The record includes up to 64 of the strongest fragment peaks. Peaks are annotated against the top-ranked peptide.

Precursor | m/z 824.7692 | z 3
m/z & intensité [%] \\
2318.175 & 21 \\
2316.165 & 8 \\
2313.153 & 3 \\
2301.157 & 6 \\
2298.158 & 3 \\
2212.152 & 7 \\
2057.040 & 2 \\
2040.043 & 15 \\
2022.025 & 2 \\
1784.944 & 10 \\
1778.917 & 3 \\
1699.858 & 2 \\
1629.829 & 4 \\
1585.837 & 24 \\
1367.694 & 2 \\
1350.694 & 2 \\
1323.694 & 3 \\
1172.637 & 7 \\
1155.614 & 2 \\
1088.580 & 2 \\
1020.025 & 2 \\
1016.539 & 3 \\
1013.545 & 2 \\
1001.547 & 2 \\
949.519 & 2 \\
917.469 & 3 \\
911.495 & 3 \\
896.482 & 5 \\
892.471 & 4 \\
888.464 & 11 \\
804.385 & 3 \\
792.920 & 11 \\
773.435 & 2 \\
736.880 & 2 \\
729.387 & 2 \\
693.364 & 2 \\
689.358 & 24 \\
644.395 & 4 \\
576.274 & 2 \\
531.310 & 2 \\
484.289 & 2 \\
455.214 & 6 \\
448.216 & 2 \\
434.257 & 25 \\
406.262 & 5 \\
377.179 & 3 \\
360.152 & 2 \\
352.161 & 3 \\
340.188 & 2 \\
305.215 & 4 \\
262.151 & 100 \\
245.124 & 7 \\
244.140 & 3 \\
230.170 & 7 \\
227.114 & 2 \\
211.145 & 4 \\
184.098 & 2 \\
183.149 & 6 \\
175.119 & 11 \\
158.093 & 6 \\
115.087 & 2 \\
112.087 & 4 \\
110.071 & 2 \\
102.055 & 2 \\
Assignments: 175.119 y1+ | 262.151 y2+ | 377.179 y3+ | 448.216 y4+ | 576.274 y5+ | 689.358 y6+ | 804.385 y7+ | 917.469 y8+ | 1016.539 y9+ | 1172.637 y10+ | 792.920 y14++ | 1699.858 y15+ | 1020.025 y18++ | 434.257 b1+ | 531.310 b2+ | 644.395 b3+ | 773.435 b4+ | 888.464 b5+ | 1001.547 b6+ | 1088.580 b7+ | 892.471 b13++ | 158.093 y1-NH3+ | 244.140 y2-H2O+ | 245.124 y2-NH3+ | 360.152 y3-NH3+ | 1155.614 y10-NH3+ | 1367.694 y12-NH3+ | 2022.025 y18-NH3+ | 406.262 a1+ | 183.149 int(PI-CO) | 211.145 int(PI) | 340.188 int(PIE) | 455.214 int(PIED) | 484.289 int(DRVL) | 102.055 immonium E | 112.087 immonium R-NH3 | 305.215 whole tag
Plausible peptides:
* [TMTpro]-EPIEDLSPDRVLDLQADSR: 0.99
Modified residues: a TMTpro tag on the N-terminus
Intensity explained: 66%
Protein: Endoplasmic reticulum transmembrane helix translocase (ATP13A1, Q9HD20)
Neutral mass: 2471.286 Da
Order not shown by the fragments: P8-D9

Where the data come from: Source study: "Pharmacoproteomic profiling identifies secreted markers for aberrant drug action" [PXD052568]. The sample was prepared from Homo sapiens. Recorded for this sample: strain: HepaRG. Cleaved with trypsin.